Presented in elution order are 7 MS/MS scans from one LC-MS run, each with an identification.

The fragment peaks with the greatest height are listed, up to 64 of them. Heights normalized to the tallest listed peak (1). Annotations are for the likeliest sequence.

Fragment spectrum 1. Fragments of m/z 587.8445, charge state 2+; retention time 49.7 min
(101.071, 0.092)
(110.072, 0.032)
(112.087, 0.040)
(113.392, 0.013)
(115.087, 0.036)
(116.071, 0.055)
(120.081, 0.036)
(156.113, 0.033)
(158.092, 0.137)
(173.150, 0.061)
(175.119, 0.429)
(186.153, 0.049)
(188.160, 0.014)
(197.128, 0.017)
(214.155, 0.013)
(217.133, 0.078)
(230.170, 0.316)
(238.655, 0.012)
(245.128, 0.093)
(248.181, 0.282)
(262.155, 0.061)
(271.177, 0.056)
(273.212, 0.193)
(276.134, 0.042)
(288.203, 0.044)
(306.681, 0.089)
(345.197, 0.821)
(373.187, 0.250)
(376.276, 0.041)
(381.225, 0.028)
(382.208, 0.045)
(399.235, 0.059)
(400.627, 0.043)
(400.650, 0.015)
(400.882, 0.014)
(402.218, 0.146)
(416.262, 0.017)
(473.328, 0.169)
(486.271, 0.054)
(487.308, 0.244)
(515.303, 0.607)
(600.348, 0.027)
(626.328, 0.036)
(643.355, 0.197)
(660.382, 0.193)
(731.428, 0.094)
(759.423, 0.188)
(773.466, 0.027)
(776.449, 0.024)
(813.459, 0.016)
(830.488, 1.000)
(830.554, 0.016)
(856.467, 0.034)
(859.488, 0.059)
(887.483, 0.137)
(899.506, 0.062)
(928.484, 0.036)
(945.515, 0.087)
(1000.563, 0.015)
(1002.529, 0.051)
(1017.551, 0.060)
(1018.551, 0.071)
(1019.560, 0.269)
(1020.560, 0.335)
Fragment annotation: y7 = 830.488, b1 = 345.197, b3 = 515.303, y1 = 175.119, whole tag = 230.170, PFQ internal = 373.187, a3 = 487.308, y5-NH3 = 643.355, y5 = 660.382, b5 = 759.423, b2 = 402.218, b6 = 887.483, y1-NH3 = 158.092, a5 = 731.428, PF internal = 245.128, imm Q = 101.071, PF-CO internal = 217.133, a6 = 859.488, y3-NH3 = 399.235, y2-NH3 = 271.177, IPFQ internal = 486.271, y2 = 288.203, FQ internal = 276.134, imm R-NH3 = 112.087, imm F = 120.081, y6 = 773.466, y3 = 416.262, y7-NH3 = 813.459, b7 = 1000.563
Best candidate: (tmt)-N(deam)GIPFQLR (confident, 99%)
Calculated mass: 1173.6709 Da
Precursor mass error: +3.0 ppm
Measured neutral mass: 1173.674 Da

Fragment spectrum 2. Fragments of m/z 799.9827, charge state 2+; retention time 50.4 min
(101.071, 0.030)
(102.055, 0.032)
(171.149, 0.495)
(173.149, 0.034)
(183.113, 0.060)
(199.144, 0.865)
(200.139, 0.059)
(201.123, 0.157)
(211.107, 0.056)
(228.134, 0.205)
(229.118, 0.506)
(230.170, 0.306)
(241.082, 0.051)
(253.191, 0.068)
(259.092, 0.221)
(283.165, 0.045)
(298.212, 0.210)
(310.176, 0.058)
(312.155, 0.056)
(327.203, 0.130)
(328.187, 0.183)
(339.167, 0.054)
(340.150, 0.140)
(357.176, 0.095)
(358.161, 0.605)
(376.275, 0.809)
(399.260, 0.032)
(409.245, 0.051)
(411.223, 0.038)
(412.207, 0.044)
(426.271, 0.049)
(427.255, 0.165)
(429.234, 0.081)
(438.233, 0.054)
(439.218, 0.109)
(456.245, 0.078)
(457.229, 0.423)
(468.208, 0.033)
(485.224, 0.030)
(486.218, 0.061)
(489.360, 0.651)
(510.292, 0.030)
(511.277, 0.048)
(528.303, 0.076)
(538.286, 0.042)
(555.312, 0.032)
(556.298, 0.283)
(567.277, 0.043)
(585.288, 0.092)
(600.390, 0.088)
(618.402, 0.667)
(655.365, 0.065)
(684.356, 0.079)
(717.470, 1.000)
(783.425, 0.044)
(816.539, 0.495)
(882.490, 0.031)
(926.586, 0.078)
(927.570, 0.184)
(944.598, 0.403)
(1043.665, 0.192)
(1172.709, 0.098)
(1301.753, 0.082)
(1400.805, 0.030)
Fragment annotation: y4 = 717.470, b2 = 199.144, y1 = 376.275, y3 = 618.402, y2 = 489.360, VEE internal = 358.161, VE internal = 229.118, y5 = 816.539, a2 = 171.149, VVEE internal = 457.229, y6 = 944.598, whole tag = 230.170, b5 = 556.298, EE internal = 259.092, b3 = 298.212, VQ internal = 228.134, y7 = 1043.665, y6-NH3 = 927.570, VVE internal = 328.187, b4 = 427.255, VE-CO internal = 201.123, VEE-H2O internal = 340.150, VQV internal = 327.203, y8 = 1172.709, EVQ internal = 357.176, y3-H2O = 600.390, y9 = 1301.753, y6-H2O = 926.586, EVQV internal = 456.245, a5 = 528.303, b6 = 655.365, EEVQ internal = 486.218, VQ-CO internal = 200.139, VVE-H2O internal = 310.176, VE-H2O internal = 211.107, EVQ-H2O internal = 339.167, b4-H2O = 409.245, EE-H2O internal = 241.082, VQVV internal = 426.271, b7 = 783.425, b5-H2O = 538.286, a4 = 399.260, imm E = 102.055, b8 = 882.490, imm Q = 101.071
Best candidate: VVVEEVQVVELK(tmt) (confident, 99%)
Calculated mass: 1597.9494 Da
Precursor mass error: +0.9 ppm
Measured neutral mass: 1597.951 Da

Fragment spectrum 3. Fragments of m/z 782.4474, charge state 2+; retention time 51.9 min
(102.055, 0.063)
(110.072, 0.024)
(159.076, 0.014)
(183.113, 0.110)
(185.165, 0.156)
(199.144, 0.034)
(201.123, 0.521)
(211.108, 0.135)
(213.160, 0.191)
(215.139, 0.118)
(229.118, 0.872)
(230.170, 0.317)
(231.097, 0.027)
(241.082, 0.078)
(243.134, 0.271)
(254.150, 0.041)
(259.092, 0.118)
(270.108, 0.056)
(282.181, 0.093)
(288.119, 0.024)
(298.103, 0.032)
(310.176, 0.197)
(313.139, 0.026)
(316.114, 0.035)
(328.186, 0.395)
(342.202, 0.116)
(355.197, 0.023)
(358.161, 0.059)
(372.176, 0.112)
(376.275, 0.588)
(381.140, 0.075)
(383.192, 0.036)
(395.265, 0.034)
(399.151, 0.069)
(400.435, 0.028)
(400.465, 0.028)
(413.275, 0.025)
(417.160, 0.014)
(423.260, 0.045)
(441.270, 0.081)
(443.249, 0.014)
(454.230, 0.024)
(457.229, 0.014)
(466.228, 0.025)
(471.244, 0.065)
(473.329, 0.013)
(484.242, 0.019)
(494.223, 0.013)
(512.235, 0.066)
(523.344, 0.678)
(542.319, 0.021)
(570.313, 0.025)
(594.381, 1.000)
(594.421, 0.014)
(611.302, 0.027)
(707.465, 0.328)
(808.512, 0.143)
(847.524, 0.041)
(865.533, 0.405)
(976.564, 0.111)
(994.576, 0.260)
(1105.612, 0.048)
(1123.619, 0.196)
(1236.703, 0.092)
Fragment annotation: y3 = 594.381, b2 = 229.118, y2 = 523.344, y1 = 376.275, a2 = 201.123, y6 = 865.533, b3 = 328.186, y4 = 707.465, whole tag = 230.170, LE internal = 243.134, y7 = 994.576, b3-H2O = 310.176, y8 = 1123.619, VL internal = 213.160, VL-CO internal = 185.165, y5 = 808.512, b2-H2O = 211.108, EE internal = 259.092, TI internal = 215.139, VLE internal = 342.202, LEE internal = 372.176, y7-H2O = 976.564, y9 = 1236.703, b4 = 441.270, EE-H2O internal = 241.082, VLEE internal = 471.244, a1 = 102.055, EGT-H2O internal = 270.108, y8-H2O = 1105.612, b4-H2O = 423.260, y6-H2O = 847.524, EEG internal = 316.114, VV internal = 199.144, EEG-H2O internal = 298.103, EE-CO internal = 231.097, a4 = 413.275, b5 = 570.313, EGT internal = 288.119, a5 = 542.319, GT internal = 159.076, EEGT internal = 417.160
Best candidate: EVVLEEGTIAFK(tmt) (confident, 99%)
Calculated mass: 1562.8759 Da
Precursor mass error: +2.8 ppm
Measured neutral mass: 1562.880 Da

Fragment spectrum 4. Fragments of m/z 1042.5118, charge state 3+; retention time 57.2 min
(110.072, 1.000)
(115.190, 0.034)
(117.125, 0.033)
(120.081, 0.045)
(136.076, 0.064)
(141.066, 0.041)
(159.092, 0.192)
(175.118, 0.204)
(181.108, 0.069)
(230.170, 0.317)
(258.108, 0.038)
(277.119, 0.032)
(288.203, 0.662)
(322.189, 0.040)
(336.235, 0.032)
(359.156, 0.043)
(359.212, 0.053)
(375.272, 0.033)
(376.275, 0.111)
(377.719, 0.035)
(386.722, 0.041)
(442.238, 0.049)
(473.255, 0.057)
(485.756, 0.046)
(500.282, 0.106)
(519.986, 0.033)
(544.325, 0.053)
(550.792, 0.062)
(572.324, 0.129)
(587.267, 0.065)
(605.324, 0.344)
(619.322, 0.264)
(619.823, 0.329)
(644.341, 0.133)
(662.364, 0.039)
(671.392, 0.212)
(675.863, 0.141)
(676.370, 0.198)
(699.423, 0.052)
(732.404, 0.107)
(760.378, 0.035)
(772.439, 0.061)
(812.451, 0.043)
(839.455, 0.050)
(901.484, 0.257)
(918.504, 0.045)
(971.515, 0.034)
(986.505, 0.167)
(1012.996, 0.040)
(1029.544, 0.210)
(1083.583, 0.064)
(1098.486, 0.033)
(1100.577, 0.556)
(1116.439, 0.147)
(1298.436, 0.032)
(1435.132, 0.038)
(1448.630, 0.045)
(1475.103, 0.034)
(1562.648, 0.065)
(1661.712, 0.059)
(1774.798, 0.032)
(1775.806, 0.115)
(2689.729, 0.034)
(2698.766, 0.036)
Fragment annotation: imm H = 110.072, y2 = 288.203, b8 = 1100.577, b9^2+ 13C = 619.823, whole tag = 230.170, b9^2+ = 619.322, b6 = 901.484, b4 = 671.392, b7 = 1029.544, y1 = 175.118, b10^2+ 13C = 676.370, y8 = 986.505, b10^2+ = 675.863, b3 = 572.324, y15 13C = 1775.806, b11^2+ = 732.404, y4 = 500.282, y13 = 1562.648, b5 = 772.439, y14 = 1661.712, b2 = 473.255, a3 = 544.325, b1 = 359.212, b13^2+ = 839.455, TEQ internal = 359.156, AHI internal = 322.189, EQ internal = 258.108, y15 = 1774.798
Best candidate: (tmt)-ENVVTEQAHILVDC(cam)GEDNLC(cam)VPDLR via the M+1 peak (confident, 99%)
Calculated mass: 3123.5168 Da
Measured neutral mass: 3124.514 Da (M+1 peak)

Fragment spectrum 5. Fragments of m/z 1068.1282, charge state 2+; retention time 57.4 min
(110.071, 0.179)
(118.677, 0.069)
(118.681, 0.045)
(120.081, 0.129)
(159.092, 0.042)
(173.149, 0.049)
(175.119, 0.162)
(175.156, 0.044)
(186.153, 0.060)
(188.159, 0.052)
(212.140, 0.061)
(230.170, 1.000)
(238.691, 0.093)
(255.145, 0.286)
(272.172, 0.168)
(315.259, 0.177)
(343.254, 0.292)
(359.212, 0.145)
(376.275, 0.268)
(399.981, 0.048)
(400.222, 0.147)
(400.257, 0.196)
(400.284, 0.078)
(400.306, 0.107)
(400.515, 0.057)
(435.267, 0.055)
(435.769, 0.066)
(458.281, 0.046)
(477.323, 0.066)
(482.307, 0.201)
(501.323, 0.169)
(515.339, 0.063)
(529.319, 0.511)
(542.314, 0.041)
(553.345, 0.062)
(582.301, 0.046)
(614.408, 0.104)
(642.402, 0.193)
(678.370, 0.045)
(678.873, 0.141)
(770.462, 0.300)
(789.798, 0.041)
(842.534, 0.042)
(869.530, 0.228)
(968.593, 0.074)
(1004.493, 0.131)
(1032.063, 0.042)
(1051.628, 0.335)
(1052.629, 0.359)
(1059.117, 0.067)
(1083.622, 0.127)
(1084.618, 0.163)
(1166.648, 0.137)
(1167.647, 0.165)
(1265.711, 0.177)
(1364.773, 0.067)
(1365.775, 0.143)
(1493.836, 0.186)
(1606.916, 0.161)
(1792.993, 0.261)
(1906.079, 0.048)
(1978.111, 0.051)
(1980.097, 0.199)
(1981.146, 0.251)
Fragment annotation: whole tag = 230.170, b3 = 529.319, y10 13C = 1052.629, y10 = 1051.628, b5 = 770.462, b1 = 343.254, y2-NH3 = 255.145, b6 = 869.530, y4 = 482.307, b4 = 642.402, y12 = 1265.711, a1 = 315.259, a3 = 501.323, y2 = 272.172, y11 13C = 1167.647, b8 13C = 1084.618, y1 = 175.119, y13 13C = 1365.775, y11 = 1166.648, b8 = 1083.622, a4 = 614.408, b7 = 968.593, p-NH3^2+ = 1059.117, y13 = 1364.773, y5 = 553.345
Best candidate: (tmt)-LGEIQVVDANSLLAPLPR via the M+1 peak (confident, 99%)
Calculated mass: 2133.2360 Da
Measured neutral mass: 2134.242 Da (M+1 peak)

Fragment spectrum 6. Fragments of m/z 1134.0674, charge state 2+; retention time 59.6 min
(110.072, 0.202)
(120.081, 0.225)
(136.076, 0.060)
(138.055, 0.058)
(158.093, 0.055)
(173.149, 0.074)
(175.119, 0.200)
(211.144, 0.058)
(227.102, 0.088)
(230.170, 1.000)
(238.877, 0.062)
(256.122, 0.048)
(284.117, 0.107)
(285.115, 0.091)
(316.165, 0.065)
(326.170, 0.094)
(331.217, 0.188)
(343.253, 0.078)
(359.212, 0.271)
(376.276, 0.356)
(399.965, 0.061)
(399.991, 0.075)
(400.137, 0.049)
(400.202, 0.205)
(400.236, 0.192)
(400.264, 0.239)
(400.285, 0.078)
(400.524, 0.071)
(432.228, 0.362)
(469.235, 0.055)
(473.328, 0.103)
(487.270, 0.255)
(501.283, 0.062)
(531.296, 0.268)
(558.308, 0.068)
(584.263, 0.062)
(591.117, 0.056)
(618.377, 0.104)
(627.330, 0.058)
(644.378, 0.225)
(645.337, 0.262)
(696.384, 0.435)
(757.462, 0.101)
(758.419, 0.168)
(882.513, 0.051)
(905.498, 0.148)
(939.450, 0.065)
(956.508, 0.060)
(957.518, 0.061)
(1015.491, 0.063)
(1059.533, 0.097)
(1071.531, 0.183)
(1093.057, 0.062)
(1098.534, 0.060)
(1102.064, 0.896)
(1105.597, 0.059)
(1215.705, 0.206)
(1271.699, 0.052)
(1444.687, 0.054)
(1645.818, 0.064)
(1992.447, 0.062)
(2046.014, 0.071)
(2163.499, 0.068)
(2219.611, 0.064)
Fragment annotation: whole tag = 230.170, y6 = 696.384, b1 = 359.212, b4 = 645.337, b2 = 487.270, imm F = 120.081, y1 = 175.119, a1 = 331.217, b5 = 758.419, b6 = 905.498, b3 = 558.308, y9 = 1015.491, y10-CH4SO = 1098.534, b4-H2O = 627.330, y1-NH3 = 158.093
Best candidate: (tmt)-EQASLFAQM(ox)GFDGFFLGR via the M+1 peak (confident, 99%)
Calculated mass: 2265.1091 Da
Measured neutral mass: 2266.120 Da (M+1 peak)

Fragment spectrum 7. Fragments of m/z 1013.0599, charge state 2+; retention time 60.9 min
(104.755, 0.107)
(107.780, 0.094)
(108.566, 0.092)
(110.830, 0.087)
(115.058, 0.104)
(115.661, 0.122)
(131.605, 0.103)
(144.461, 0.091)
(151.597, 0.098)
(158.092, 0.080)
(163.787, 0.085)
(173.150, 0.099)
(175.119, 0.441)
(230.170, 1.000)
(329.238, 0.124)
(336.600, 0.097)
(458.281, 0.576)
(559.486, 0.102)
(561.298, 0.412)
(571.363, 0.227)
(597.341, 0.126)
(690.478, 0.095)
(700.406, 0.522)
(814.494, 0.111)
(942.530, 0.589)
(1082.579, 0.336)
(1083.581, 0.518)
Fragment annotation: whole tag = 230.170, b6 = 942.530, b2 = 458.281, b4 = 700.406, y10 13C = 1083.581, y1 = 175.119, y5 = 561.298, y10 = 1082.579, b3 = 571.363, b1 = 329.238, y1-NH3 = 158.092
Best candidate: (tmt)-VELELEPVLPDEAVSR via the M+1 peak (probable, 90%)
Calculated mass: 2023.1040 Da
Measured neutral mass: 2024.105 Da (M+1 peak)

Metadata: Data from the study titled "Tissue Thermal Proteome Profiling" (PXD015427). The biological source of the sample is Rattus norvegicus. The digest was prepared with trypsin. Acquired on Q Exactive with HCD.